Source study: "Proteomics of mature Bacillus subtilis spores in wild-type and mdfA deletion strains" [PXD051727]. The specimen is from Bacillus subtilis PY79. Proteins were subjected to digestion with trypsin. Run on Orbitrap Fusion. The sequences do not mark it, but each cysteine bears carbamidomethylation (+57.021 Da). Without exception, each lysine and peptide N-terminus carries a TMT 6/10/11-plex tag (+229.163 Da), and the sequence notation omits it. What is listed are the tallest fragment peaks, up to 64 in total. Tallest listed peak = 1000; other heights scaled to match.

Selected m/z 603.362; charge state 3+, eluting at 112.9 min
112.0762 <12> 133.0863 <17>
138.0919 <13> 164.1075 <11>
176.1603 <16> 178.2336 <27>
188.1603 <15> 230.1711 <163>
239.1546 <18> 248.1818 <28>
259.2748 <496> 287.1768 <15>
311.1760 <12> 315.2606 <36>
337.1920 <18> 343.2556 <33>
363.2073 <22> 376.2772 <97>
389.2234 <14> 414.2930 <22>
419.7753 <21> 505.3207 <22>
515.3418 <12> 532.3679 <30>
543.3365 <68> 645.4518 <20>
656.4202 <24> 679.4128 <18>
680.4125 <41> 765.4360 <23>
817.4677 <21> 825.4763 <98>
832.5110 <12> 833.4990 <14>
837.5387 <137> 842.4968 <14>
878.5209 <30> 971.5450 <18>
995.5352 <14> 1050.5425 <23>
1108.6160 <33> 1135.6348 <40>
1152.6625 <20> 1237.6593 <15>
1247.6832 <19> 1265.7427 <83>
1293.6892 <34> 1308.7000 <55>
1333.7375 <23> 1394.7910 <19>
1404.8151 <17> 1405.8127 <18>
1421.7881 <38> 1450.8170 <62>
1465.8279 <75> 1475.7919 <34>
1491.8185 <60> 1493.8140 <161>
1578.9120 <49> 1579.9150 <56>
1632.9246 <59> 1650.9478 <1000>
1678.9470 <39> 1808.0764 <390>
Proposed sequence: unassigned